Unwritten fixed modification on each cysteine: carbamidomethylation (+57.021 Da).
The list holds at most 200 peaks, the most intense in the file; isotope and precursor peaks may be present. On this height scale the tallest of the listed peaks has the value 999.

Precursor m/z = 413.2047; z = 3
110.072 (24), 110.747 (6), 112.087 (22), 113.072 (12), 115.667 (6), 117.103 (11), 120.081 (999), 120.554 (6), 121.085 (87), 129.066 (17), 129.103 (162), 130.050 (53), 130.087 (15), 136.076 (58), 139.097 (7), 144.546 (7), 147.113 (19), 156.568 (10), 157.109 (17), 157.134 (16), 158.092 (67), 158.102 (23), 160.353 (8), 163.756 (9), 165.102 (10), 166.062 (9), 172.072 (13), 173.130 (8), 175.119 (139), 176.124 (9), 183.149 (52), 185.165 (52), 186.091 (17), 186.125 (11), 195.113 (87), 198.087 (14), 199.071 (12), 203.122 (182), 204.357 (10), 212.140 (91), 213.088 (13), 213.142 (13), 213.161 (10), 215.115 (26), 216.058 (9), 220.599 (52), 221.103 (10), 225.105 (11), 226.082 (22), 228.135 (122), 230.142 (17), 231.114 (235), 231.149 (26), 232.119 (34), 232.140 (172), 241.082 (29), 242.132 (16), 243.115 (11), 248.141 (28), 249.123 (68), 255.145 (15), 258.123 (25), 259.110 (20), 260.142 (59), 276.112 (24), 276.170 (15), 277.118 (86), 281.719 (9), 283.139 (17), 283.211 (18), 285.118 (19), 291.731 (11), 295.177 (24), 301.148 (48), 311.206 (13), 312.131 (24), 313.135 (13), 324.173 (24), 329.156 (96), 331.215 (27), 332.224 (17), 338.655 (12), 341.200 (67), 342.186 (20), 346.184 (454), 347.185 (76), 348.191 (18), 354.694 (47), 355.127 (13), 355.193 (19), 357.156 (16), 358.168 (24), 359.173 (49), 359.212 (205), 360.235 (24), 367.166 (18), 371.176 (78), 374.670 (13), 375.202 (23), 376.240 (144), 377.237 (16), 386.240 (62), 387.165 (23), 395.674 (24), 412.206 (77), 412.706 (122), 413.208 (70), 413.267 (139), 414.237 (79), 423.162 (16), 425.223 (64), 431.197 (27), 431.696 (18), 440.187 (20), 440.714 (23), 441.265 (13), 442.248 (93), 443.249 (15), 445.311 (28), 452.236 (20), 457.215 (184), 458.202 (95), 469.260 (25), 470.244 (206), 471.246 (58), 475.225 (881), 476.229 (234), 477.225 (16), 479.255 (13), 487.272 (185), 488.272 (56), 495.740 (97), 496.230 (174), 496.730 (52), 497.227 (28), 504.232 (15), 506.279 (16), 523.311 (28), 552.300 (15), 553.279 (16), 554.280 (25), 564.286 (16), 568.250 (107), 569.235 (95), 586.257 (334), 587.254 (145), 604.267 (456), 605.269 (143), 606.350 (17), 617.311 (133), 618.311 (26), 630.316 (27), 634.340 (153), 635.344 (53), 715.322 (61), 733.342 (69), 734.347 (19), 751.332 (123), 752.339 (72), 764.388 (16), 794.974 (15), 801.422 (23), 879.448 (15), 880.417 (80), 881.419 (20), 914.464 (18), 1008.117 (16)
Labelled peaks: immonium R-NH3 (112.087) | immonium F (120.081) | immonium F iso1 (121.085) | y1-H2O (157.109) | y1-NH3 (158.092) | int(NG) (172.072) | y1 (175.119) | y1 iso1 (176.124) | int(MV-CO) (203.122) | y2-NH3 (215.115) | int(VQ) (228.135) | int(MV) (231.114) | int(MV) iso1 (232.119) | y2 (232.140) | b2-H2O (242.132) | b2-NH3 (243.115) | int(FE-CO) (249.123) | int(FE-H2O) (259.110) | b2 (260.142) | int(FE) (277.118) | y3-NH3 (329.156) | a3 (331.215) | b3-H2O (341.200) | b3-NH3 (342.186) | y3 (346.184) | y3 iso1 (347.185) | y3 iso2 (348.191) | int(MVQ) (359.173) | b3 (359.212) | y6-H2O++ (367.166) | int(VQF) (375.202) | y7-H2O++ (431.197) | y7-H2O++ iso1 (431.696) | y4-H2O (457.215) | y4-NH3 (458.202) | b4-H2O (469.260) | b4-NH3 (470.244) | b4-NH3 iso1 (471.246) | y4 (475.225) | y4 iso1 (476.229) | b4 (487.272) | b4 iso1 (488.272) | y5-H2O (586.257) | y5 (604.267) | y5 iso1 (605.269) | b5-NH3 (617.311) | b5-NH3 iso1 (618.311) | b5 (634.340) | b5 iso1 (635.344) | y6 (751.332) | y6 iso1 (752.339)
Sequence: KMVQFEENGR
Confidence: 99%
Modifications: none
Elemental formula: C52H84N16O17S
Precursor mass error: +0.1 ppm
Bond coverage: 8 of 9
Protein match: T-complex protein 1 subunit gamma (CCT3, P49368)
Organism: Homo sapiens

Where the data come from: Material from Homo sapiens was analysed. The spectra were recorded with HCD fragmentation.